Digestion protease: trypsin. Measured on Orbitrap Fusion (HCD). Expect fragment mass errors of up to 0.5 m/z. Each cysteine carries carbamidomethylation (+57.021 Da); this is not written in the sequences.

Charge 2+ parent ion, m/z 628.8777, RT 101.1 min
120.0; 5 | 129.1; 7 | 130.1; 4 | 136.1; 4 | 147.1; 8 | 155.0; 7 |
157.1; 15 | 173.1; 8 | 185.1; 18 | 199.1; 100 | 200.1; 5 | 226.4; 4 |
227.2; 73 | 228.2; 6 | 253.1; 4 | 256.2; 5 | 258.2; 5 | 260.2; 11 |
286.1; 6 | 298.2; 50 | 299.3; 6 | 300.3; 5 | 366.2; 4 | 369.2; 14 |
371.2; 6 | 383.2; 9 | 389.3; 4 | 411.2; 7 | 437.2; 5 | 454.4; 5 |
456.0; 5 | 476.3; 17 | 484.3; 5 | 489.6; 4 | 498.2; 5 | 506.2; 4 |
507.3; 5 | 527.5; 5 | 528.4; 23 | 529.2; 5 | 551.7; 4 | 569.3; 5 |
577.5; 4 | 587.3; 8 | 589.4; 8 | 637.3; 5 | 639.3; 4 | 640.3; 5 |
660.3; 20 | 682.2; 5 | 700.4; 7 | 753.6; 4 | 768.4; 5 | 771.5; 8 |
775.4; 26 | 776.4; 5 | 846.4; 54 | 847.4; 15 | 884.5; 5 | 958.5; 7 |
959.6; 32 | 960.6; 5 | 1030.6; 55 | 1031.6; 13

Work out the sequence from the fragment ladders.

Since the precursor at m/z 628.8777 has charge 2+, its neutral mass is 1255.741 Da.

Take water plus a proton (19.018) as the start and read the y series from the C-terminus:
y1 147.1: +128.1 = K/Q
y2 260.2: +113.1 = L/I
y3 389.3: +129.1 = E
y4 476.3: +87.0 = S
y5 589.4: +113.1 = L/I
y6 660.3: +70.9 = A
y7 775.4: +115.1 = D
y8 846.4: +71.0 = A
y9 959.6: +113.2 = L/I
y10 1030.6: +71.0 = A
Last y -> MH+ (whole peptide): 226.1 = possibly E + P, or L/I + L/I

b series | from N-terminus | start H+ (1.007):
b2 227.2: +226.2 = possibly E + P, or L/I + L/I
b3 298.2: +71.0 = A
b4 411.2: +113.0 = L/I

That gives [gap 226.2]ALADALSEL(K/Q); these steps do not settle the rest. Each L may be isoleucine.

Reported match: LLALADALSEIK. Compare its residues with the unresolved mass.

226.2 = LL (calculated 226.168)
Whole peptide: calculated 1255.739 Da, measured 1255.741.

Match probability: 99%
Ion assignments:
129.1 → y1-18
147.1 → y1
199.1 → a2
227.2 → b2
260.2 → y2
298.2 → b3
371.2 → y3-18
383.2 → a4
389.3 → y3
411.2 → b4
454.4 → a5
476.3 → y4
589.4 → y5
660.3 → y6
775.4 → y7
776.4 → y7 M+1
846.4 → y8
847.4 → y8 M+1
959.6 → y9
960.6 → y9 M+1
1030.6 → y10
1031.6 → y10 M+1